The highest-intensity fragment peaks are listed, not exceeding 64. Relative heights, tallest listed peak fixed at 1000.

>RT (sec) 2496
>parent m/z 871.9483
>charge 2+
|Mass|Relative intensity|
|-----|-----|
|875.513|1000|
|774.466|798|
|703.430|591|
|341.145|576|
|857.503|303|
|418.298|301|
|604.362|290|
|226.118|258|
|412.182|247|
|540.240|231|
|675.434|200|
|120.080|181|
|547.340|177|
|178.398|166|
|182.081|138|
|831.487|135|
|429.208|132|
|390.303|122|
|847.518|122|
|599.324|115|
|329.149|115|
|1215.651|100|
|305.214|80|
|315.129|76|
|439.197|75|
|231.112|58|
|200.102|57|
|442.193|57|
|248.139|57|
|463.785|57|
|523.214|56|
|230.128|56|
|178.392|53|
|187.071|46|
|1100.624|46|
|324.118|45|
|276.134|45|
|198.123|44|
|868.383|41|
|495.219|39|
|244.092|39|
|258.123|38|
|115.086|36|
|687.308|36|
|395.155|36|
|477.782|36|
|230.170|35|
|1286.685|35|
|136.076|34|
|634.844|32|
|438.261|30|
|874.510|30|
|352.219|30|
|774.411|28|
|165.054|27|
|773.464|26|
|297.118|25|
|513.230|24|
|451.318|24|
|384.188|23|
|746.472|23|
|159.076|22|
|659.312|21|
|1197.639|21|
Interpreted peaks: 120.08 immonium F, 136.08 immonium Y, 159.08 EG-CO internal, 182.08 y1, 187.07 EG internal, 198.12 PQ-CO internal, 200.10 AQ internal, 226.12 PQ internal, 244.09 QD internal, 248.14 QF-CO internal, 276.13 QF internal, 305.21 tag ion, 315.13 QDA internal, 329.15 y2, 341.15 PQD internal, 390.30 a1, 412.18 PQDA internal, 418.30 b1, 439.20 y3-H2O, 442.19 TPQD internal, 540.24 PQDAQ internal, 547.34 b2, 604.36 b3, 675.43 a4, 687.31 PQDAQF internal, 703.43 b4, 746.47 a5, 774.47 b5, 847.52 a6, 857.50 b6-H2O, 868.38 y7, 875.51 b6, 1100.62 b8, 1197.64 b9-H2O, 1215.65 b9, 1286.69 b10
Best match: [TMTpro]-IEGVATPQDAQFY [0.99]
Mods: a TMTpro tag on the N-terminus
Molecular formula: C73[13C]7H120N16[15N]2O25
Precursor mass error: -1.6 ppm
Intensity explained: 82%
Bond coverage: 11 of 12
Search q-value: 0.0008
Taxon: Saccharomyces cerevisiae
Measured neutral mass: 1741.882 Da
Peptide ends: one end was not made by the enzyme
Residues the ladder does not order: P7-Q8

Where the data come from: Sample origin: Saccharomyces cerevisiae. The protease used was trypsin. Fragmented by HCD.